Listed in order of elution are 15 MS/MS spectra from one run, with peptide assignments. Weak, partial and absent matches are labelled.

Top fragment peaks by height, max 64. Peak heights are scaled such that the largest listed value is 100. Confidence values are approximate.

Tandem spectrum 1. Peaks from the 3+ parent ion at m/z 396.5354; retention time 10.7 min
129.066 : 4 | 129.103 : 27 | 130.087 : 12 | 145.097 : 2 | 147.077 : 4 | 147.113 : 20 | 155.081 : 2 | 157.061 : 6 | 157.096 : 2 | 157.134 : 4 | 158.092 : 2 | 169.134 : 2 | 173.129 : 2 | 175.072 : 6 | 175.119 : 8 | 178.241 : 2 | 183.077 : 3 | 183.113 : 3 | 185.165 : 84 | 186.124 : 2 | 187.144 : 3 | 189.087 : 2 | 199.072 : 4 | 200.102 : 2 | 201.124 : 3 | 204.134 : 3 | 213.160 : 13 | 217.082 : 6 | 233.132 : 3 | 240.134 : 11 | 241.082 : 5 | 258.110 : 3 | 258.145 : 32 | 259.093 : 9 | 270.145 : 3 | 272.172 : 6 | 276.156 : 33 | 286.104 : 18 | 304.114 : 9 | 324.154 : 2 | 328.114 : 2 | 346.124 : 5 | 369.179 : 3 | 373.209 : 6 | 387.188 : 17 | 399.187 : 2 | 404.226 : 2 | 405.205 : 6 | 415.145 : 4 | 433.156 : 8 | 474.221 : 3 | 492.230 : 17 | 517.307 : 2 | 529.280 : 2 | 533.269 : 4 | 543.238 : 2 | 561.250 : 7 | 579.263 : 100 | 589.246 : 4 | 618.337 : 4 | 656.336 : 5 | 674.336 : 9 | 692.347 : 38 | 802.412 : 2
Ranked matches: no reliable match

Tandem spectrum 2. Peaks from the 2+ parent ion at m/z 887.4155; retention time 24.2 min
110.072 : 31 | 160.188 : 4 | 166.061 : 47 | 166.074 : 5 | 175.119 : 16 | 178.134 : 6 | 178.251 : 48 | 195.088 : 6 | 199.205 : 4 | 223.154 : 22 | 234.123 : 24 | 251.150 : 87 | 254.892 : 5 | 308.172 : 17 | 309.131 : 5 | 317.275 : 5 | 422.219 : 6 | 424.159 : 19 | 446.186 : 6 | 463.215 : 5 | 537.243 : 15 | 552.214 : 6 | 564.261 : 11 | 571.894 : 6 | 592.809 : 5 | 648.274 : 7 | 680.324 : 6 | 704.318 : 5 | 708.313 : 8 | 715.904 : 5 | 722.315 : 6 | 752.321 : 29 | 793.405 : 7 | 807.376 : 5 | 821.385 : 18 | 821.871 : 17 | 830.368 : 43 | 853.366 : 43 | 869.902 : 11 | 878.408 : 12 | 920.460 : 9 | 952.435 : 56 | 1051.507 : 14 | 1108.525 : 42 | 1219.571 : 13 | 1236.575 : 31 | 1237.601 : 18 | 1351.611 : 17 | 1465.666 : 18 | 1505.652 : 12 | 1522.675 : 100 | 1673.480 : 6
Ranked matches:
1. IHGNDQGVVTGMTC(+57.02)QR with an M+1 precursor [0.99]
Modified residues: carbamidomethylation on C14
Marked peaks: y1 +R = 175.119, y3 +C(+57.02)Q = 463.215, y4 +T = 564.261, y6 +GM = 752.321, y7 +T = 853.366, y8 +V = 952.435, y9 +V = 1051.507, y10 +G = 1108.525, y11 +Q = 1236.575, y12 +D = 1351.611, y13 +N = 1465.666, y14 +G = 1522.675, y15²⁺ +H = 830.368, b2 +IH = 251.150, b3 +G = 308.172, b4 +N = 422.219, b5 +D = 537.243, b7 +QG = 722.315, b8 +V = 821.385, b9 +V = 920.460, y3-NH3 = 446.186, y11-NH3 = 1219.571, y14-NH3 = 1505.652, y15-NH3²⁺ = 821.871, b6-NH3 = 648.274, b7-H2O = 704.318, a2 = 223.154, parent-NH3²⁺ = 878.408, int(HG) = 195.088, int(HGN) = 309.131, int(HGND) = 424.159, imm(H) = 110.072

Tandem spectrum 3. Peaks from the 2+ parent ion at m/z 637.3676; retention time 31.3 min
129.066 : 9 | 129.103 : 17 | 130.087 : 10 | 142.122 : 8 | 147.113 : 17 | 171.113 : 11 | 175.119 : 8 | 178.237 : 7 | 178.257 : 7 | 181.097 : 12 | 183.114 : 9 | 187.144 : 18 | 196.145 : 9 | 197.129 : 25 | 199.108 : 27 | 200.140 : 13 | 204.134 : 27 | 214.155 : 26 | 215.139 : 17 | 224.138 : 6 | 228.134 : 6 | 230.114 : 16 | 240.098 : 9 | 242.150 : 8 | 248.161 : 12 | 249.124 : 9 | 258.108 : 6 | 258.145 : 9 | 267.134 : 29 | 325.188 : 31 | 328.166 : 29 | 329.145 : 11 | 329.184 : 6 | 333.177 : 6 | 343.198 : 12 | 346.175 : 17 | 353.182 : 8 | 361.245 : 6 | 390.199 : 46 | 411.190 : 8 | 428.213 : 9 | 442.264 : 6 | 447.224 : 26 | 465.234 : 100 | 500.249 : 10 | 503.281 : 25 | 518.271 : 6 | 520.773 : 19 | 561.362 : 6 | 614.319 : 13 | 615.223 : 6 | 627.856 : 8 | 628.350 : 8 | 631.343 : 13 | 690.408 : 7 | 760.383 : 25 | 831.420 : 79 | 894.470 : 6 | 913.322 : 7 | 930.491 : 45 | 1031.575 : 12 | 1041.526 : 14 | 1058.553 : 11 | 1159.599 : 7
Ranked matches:
1. QIVNQETVITK with an M+1 precursor [0.85]
Modified residues: none
Marked peaks: y1 +K = 147.113, y2 +T = 248.161, y3 +I = 361.245, y5 +TV = 561.362, y6 +E = 690.408, y9 +VNQ = 1031.575, b2 +QI = 242.150, y1-H2O = 129.103, y1-NH3 = 130.087, b2-H2O = 224.138, b8-H2O = 894.470, a2 = 214.155, parent-H2O²⁺ = 627.856, parent-NH3²⁺ = 628.350

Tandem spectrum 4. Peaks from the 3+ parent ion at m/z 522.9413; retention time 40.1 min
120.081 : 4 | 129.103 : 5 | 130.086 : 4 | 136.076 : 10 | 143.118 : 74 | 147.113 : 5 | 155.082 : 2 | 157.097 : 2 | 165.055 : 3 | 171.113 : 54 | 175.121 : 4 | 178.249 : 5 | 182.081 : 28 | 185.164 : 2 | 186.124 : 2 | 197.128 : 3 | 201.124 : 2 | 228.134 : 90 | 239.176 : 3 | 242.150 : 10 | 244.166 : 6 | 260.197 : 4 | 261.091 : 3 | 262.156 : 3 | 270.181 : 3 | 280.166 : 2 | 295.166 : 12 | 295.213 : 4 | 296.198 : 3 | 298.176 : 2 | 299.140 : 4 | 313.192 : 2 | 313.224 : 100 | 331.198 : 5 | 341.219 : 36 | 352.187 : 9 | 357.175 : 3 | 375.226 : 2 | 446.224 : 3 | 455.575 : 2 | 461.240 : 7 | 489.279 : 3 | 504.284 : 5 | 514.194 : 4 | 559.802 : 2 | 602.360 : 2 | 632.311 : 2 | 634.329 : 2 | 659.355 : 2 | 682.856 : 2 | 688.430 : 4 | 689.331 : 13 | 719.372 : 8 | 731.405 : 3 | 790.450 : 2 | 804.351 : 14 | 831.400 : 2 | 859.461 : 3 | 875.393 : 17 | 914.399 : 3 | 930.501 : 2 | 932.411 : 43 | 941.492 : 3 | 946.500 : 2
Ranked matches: unidentified

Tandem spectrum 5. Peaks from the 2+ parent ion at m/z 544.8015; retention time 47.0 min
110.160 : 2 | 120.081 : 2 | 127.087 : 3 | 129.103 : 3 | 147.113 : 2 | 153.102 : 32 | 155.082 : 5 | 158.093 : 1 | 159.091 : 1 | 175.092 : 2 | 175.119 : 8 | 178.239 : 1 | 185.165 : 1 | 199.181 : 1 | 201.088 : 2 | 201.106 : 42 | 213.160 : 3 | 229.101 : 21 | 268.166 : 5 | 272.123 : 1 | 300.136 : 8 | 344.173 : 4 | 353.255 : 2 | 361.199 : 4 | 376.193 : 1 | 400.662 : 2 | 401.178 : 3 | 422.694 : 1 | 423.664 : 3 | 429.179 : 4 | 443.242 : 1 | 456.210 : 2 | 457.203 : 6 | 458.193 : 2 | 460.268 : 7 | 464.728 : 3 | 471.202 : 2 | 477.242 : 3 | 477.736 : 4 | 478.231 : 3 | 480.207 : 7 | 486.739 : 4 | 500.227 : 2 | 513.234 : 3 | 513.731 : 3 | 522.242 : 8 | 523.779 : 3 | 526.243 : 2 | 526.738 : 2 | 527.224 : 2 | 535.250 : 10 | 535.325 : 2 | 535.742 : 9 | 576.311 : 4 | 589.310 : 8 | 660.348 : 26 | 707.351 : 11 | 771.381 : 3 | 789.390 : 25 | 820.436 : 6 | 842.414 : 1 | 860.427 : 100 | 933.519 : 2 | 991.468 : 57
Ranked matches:
1. GPLIMVTGGSR with an M+1 precursor [0.90]
Modified residues: none
Marked peaks: y1 +R = 175.119, y4 +GGS = 376.193, y5 +T = 477.242, y6 +V = 576.311, y7 +M = 707.351, y8 +I = 820.436, y9 +L = 933.519, b2 +GP = 155.082, b3 +L = 268.166, y1-NH3 = 158.093, a2 = 127.087

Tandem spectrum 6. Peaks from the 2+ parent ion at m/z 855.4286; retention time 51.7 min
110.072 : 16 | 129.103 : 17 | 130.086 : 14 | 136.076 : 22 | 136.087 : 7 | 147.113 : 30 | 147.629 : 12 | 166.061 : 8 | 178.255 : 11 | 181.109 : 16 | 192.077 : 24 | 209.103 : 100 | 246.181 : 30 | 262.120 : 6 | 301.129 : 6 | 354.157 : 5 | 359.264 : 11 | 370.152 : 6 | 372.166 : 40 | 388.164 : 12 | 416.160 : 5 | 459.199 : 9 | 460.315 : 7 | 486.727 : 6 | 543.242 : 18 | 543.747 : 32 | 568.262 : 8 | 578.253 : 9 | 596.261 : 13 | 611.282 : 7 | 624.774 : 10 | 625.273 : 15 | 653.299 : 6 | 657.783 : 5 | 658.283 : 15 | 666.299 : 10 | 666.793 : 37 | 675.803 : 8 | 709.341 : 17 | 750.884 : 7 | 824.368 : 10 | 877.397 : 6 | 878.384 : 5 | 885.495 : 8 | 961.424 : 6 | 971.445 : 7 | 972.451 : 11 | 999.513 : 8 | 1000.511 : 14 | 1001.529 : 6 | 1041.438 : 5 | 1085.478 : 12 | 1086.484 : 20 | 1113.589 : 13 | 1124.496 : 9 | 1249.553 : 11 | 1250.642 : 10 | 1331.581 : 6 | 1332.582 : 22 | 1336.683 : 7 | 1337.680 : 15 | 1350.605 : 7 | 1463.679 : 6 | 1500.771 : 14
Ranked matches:
1. AHYSHIDFNYTIVK with an M+2 precursor [0.85]
2. AHYSHIDFN(+0.98)YTIVK with an M+1 precursor [0.10]
Either deamidation, or the instrument picked a heavier isotope.
Modified residues: none
Marked peaks, taking the likeliest candidate: y1 +K = 147.113, y2 +V = 246.181, y3 +I = 359.264, y4 +T = 460.315, y8 = 999.513, y11 +SHI = 1336.683, b2 +AH = 209.103, b3 +Y = 372.166, b4 +S = 459.199, b5 +H = 596.261, b6 +I = 709.341, b7 +D = 824.368, b8 +F = 971.445, b9 +N = 1085.478, b9²⁺ = 543.242, b10²⁺ +Y = 624.774, y1-H2O = 129.103, y1-NH3 = 130.086, b3-H2O = 354.157, b11-H2O = 1331.581, b11-H2O²⁺ = 666.299, a2 = 181.109, a5 = 568.262, int(FN) = 262.120, int(HY) = 301.129, int(HYS-H2O) = 370.152, int(HYS) = 388.164, imm(H) = 110.072, imm(Y) = 136.076, b9²⁺ isotope = 543.747, b10²⁺ isotope = 625.273, b8 isotope = 972.451, y8 isotope = 1000.511, b9 isotope = 1086.484, b11-H2O isotope = 1332.582, y11 isotope = 1337.680

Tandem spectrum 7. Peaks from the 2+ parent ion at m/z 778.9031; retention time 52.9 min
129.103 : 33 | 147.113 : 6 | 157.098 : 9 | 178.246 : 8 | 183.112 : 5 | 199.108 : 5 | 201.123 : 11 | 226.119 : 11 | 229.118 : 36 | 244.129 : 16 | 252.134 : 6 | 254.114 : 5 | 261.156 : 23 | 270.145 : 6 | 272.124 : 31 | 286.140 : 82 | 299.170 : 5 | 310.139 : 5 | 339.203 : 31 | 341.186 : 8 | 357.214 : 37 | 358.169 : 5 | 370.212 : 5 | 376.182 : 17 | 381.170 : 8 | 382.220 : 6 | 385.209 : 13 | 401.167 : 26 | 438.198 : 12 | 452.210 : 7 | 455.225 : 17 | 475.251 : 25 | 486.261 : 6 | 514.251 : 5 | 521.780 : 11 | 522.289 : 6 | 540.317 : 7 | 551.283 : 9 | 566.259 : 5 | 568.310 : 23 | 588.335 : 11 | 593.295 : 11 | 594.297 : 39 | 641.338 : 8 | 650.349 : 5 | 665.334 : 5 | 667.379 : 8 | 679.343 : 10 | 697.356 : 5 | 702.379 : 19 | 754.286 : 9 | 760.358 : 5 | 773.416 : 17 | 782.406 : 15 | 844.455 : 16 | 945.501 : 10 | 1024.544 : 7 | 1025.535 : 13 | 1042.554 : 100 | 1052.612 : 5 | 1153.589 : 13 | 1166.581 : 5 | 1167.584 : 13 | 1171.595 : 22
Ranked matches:
1. IDGVEPTAANIVDNK with an M+1 precursor [0.99]
Modified residues: none
Marked peaks: y1 +K = 147.113, y2 +N = 261.156, y3 +D = 376.182, y4 +V = 475.251, y5 +I = 588.335, y6 +N = 702.379, y7 +A = 773.416, y8 +A = 844.455, y9 +T = 945.501, y10 +P = 1042.554, y10²⁺ = 521.780, y11 +E = 1171.595, b2 +ID = 229.118, b3 +G = 286.140, b4 +V = 385.209, b5 +E = 514.251, y1-H2O = 129.103, y2-NH3 = 244.129, y3-H2O = 358.169, y10-H2O = 1024.544, y10-NH3 = 1025.535, y11-H2O = 1153.589, b6-H2O = 593.295, a2 = 201.123, a4 = 357.214, int(GV) = 157.098, int(PT) = 199.108, int(PTA-H2O) = 252.134, int(PTA) = 270.145, int(DGV) = 272.124, int(ANI) = 299.170, int(DGVE) = 401.167, int(PTAAN) = 455.225, int(PTAANI) = 568.310, b6-H2O isotope = 594.297

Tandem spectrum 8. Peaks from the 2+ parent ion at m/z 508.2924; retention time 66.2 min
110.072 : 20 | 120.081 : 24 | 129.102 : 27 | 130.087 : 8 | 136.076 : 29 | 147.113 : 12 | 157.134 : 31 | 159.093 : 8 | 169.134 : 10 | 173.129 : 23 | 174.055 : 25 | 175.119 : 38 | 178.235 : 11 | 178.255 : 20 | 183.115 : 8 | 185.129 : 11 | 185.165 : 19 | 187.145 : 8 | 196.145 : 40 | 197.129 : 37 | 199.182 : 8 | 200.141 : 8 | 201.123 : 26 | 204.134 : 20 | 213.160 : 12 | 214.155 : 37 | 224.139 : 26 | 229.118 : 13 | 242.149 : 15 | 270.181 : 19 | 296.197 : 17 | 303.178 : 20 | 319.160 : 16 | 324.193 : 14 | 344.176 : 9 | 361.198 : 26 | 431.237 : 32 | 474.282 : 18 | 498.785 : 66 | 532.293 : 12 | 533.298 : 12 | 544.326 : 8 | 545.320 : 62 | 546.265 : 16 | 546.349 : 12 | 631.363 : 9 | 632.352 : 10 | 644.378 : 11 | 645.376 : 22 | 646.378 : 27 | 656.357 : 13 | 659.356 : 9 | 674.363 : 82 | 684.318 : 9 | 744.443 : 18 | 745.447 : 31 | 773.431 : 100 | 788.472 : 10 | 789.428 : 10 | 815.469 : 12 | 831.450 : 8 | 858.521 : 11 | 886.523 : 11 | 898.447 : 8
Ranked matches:
1. QLVEAIWR with an M+1 precursor [0.99]
Modified residues: none
Marked peaks: y1 +R = 175.119, y2 +W = 361.198, y3 +I = 474.282, y4 +A = 545.320, y5 +E = 674.363, y6 +V = 773.431, y7 +L = 886.523, b2 +QL = 242.149, y2-NH3 = 344.176, y5-H2O = 656.357, b2-H2O = 224.139, b3-NH3 = 324.193, a2 = 214.155, parent-H2O²⁺ = 498.785, imm(W) = 159.093

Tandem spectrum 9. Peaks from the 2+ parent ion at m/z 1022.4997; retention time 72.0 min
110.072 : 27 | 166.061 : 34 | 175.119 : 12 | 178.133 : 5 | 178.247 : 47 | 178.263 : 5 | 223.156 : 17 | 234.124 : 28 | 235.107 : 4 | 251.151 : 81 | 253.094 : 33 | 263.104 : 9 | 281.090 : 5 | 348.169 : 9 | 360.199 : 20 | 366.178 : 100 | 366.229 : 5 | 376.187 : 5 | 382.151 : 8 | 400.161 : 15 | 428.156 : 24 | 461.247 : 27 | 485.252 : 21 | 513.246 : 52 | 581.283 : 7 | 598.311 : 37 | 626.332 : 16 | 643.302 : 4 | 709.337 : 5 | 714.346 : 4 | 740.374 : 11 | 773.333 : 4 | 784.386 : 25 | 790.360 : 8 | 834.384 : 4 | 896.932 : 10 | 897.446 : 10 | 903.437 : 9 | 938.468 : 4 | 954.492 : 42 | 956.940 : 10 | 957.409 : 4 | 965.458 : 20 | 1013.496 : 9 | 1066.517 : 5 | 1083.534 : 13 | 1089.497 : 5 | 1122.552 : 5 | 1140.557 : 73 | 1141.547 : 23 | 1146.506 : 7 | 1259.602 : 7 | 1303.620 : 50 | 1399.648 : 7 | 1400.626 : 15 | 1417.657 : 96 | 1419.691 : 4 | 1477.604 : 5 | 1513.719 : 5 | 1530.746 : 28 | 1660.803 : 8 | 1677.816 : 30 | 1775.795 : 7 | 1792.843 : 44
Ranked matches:
1. IHDFINYGEGLWHTGQR with an M+1 precursor [0.99]
Modified residues: none
Marked peaks: y1 +R = 175.119, y3 +GQ = 360.199, y4 +T = 461.247, y5 +H = 598.311, y6 +W = 784.386, y8 +GL = 954.492, y9 +E = 1083.534, y10 +G = 1140.557, y11 +Y = 1303.620, y12 +N = 1417.657, y12²⁺ = 709.337, y13 +I = 1530.746, y14 +F = 1677.816, y15 +D = 1792.843, y15²⁺ = 896.932, y16²⁺ +H = 965.458, b2 +IH = 251.151, b3 +D = 366.178, b4 +F = 513.246, b5 +I = 626.332, b6 +N = 740.374, b7 +Y = 903.437, b9 +GE = 1089.497, b11 +GL = 1259.602, y5-NH3 = 581.283, y9-NH3 = 1066.517, y10-H2O = 1122.552, y11-H2O²⁺ = 643.302, y12-H2O = 1399.648, y12-NH3 = 1400.626, y13-NH3 = 1513.719, y14-NH3 = 1660.803, y16-NH3²⁺ = 956.940, b3-H2O = 348.169, b12-H2O²⁺ = 714.346, a2 = 223.156, a4 = 485.252, int(DF-CO) = 235.107, int(HD) = 253.094, int(DF) = 263.104, int(DFI) = 376.187, int(HDF) = 400.161, imm(H) = 110.072

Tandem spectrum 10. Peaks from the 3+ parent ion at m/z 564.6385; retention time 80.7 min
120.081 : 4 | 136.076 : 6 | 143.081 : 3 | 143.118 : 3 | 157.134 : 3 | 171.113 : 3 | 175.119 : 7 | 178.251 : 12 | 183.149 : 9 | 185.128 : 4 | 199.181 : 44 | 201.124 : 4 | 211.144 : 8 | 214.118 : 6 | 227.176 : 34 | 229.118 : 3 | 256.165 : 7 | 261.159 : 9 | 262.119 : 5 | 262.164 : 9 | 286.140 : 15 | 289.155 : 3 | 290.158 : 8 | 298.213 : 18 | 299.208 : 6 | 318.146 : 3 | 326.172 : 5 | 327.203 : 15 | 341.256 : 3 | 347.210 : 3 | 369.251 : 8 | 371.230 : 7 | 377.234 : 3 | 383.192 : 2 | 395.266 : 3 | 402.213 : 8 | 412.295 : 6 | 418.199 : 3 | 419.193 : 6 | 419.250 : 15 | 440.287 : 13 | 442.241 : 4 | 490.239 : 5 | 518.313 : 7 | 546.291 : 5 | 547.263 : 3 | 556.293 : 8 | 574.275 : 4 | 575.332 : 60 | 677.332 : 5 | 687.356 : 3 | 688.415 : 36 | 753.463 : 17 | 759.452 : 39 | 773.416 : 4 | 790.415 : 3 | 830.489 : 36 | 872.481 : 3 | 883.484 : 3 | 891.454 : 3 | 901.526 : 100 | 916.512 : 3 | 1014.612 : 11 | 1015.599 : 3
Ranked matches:
1. HAHEVILTIMAAAEGK with an M+1 precursor [0.65]
Marked peaks: y6 = 546.291, y7 +M = 677.332, y8 +I = 790.415, y9 +T = 891.454, b5 = 574.275, b6 +I = 687.356, b8-H2O = 883.484, b8-H2O²⁺ = 442.241

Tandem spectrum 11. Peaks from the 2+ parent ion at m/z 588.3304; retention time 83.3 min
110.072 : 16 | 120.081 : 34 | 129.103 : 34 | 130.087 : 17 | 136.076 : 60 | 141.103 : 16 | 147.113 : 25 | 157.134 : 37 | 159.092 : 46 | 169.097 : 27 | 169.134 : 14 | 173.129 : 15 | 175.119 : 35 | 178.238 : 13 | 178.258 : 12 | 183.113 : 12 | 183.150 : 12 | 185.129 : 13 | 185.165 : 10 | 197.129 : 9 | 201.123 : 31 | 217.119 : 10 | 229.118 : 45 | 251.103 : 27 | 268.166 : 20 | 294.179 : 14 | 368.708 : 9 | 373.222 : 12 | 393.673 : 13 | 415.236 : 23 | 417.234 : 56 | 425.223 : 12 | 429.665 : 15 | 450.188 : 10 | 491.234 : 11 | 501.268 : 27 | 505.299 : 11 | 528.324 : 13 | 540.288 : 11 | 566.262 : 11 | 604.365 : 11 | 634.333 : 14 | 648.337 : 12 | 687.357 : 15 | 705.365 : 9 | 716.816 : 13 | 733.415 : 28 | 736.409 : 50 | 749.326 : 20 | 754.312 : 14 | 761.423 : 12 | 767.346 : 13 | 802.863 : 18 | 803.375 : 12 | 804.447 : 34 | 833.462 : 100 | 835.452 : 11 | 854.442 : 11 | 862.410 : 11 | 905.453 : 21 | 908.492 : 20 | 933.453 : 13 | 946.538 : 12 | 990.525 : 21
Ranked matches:
1. LDLPPVMYVK with an M+1 precursor [0.99]
Modified residues: none
Marked peaks: y1 +K = 147.113, y4 +MYV = 540.288, y6 +PV = 736.409, y6²⁺ = 368.708, y7 +P = 833.462, y7²⁺ = 417.234, y8 +L = 946.538, b2 +LD = 229.118, y1-H2O = 129.103, y1-NH3 = 130.087, a2 = 201.123, int(PPVM) = 425.223, int(PVMY) = 491.234, int(PPVMYV) = 687.357, imm(Y) = 136.076

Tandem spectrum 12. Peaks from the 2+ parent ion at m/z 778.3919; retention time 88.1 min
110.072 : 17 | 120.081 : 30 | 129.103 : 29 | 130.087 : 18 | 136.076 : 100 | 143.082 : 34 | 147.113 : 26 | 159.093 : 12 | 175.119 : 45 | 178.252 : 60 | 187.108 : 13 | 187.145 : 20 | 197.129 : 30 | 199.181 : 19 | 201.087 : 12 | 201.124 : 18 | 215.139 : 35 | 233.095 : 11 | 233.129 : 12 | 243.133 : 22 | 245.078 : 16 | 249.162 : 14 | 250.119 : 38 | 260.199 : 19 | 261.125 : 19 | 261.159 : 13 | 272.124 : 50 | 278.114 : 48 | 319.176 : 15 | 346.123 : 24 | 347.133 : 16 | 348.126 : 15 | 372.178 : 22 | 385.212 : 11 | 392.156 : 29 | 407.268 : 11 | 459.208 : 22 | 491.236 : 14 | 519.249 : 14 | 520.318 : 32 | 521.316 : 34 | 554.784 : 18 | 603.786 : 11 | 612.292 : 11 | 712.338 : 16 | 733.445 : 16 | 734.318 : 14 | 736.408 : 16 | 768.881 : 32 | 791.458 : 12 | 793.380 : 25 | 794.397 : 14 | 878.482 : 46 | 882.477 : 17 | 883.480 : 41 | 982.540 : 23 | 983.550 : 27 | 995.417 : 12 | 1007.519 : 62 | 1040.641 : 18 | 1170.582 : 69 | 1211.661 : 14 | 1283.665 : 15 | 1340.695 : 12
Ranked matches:
1. AAELYESFNIIER with an M+1 precursor [0.99]
Modified residues: none
Marked peaks: y1 +R = 175.119, y7 = 878.482, y8 +E = 1007.519, y9 +Y = 1170.582, y10 +L = 1283.665, b2 +AA = 143.082, b3 +E = 272.124, b4 +L = 385.212, parent-H2O²⁺ = 768.881, imm(F) = 120.081, imm(Y) = 136.076

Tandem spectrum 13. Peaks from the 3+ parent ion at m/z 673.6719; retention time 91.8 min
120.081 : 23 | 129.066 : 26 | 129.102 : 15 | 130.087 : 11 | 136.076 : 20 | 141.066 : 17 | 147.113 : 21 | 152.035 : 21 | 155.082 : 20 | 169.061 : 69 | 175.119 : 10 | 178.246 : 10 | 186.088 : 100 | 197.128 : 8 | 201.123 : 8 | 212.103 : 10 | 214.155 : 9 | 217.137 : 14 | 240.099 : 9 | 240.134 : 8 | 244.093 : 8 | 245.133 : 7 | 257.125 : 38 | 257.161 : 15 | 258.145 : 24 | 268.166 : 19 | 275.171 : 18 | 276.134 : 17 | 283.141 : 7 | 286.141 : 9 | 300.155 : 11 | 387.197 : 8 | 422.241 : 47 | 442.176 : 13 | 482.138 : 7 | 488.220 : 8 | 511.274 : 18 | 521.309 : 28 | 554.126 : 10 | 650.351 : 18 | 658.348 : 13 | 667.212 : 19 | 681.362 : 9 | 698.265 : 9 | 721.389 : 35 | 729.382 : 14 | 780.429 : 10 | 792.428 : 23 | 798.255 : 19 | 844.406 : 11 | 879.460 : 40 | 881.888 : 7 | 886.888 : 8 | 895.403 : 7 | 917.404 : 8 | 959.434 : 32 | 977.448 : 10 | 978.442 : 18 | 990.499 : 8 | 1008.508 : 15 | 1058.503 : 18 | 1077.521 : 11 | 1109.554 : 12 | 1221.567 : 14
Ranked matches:
1. QLASLADVYVN(+0.98)DAFGAAHR [0.90]
Modified residues: deamidation on N11
Mass error: +4.0 ppm
Marked peaks: y1 +R = 175.119, y5 = 511.274, y6 +F = 658.348, y7 +A = 729.382, y8 +D = 844.406, y9 +N(+0.98) = 959.434, y10 +V = 1058.503, y11 +Y = 1221.567, b7-H2O = 681.362, b8-H2O = 780.429, a2 = 214.155, imm(F) = 120.081, imm(Y) = 136.076

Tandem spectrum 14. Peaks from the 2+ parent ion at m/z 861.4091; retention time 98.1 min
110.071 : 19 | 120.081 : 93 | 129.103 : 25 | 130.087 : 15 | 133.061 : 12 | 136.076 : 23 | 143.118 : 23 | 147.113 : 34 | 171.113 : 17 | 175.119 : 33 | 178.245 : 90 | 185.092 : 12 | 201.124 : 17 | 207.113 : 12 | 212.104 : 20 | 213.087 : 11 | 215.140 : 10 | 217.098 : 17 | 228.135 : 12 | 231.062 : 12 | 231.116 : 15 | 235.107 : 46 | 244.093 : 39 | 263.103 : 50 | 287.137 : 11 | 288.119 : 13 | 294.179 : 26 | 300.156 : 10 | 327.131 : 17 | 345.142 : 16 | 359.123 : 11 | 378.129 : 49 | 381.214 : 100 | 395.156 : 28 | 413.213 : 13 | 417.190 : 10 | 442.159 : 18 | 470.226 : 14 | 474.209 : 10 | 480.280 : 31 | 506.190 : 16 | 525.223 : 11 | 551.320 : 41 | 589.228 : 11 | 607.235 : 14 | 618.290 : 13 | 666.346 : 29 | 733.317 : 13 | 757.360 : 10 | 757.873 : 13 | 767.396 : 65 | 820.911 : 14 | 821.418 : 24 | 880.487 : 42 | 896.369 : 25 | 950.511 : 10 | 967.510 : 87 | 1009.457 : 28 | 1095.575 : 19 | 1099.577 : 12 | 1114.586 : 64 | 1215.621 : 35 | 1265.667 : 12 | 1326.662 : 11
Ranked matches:
1. FDDQTFSLTDAVSFK with an M+1 precursor [0.99]
Modified residues: none
Marked peaks: y1 +K = 147.113, y2 +F = 294.179, y3 +S = 381.214, y4 +V = 480.280, y5 +A = 551.320, y6 +D = 666.346, y7 +T = 767.396, y8 +L = 880.487, y9 +S = 967.510, y10 +F = 1114.586, y11 +T = 1215.621, b2 +FD = 263.103, b3 +D = 378.129, b4 +Q = 506.190, b5 +T = 607.235, y1-H2O = 129.103, y1-NH3 = 130.087, y12-NH3 = 1326.662, b5-H2O = 589.228, a2 = 235.107, int(AV-CO) = 143.118, int(AV) = 171.113, int(SL) = 201.124, int(LT) = 215.140, int(DD) = 231.062, int(DQ) = 244.093, int(TDA) = 288.119, int(DQT-H2O) = 327.131, int(DQT) = 345.142, int(DDQ) = 359.123, imm(F) = 120.081

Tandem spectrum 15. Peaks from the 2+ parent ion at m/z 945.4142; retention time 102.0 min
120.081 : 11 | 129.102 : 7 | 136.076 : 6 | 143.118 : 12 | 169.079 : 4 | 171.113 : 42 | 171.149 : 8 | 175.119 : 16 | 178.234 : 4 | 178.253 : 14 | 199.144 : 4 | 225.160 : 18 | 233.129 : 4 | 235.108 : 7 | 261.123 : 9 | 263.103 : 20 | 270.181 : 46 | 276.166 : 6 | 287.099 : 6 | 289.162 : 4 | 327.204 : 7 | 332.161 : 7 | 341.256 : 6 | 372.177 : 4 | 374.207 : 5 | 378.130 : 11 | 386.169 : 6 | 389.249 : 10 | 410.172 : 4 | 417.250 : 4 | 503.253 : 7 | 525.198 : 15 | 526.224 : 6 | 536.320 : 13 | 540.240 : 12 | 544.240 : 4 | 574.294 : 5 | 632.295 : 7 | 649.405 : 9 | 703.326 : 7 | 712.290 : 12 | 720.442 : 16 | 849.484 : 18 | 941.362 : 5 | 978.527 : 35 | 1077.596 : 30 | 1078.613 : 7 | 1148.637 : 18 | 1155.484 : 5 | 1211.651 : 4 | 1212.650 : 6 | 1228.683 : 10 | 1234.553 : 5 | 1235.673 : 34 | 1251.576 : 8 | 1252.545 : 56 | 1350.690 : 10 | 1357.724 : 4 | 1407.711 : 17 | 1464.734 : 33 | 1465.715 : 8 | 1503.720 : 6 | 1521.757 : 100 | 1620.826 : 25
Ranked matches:
1. FDFDIPTLNN(+0.98)GDSYDR [0.90]
2. FDFDIPTLN(+0.98)NGDSYDR [0.05]
These differ only in where the modification sits.
Modified residues: deamidation on N10
Mass error: +1.2 ppm
Marked peaks, taking the likeliest candidate: y1 +R = 175.119, y4 +SYD = 540.240, y6 +GD = 712.290, y8 +NN(+0.98) = 941.362, y10 +TL = 1155.484, y11 +P = 1252.545, b2 +FD = 263.103, b3 +F = 410.172, b4 +D = 525.198, a2 = 235.108, int(NN(+0.98)G) = 287.099, int(DFD) = 378.130, imm(F) = 120.081, imm(Y) = 136.076

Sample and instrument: The sample was prepared from Moorella thermoacetica ATCC 39073. Experimental condition: strain: ATCC 39073. The digestion used trypsin. Mass spectrometer: Orbitrap Fusion Lumos. Fragmentation method: HCD.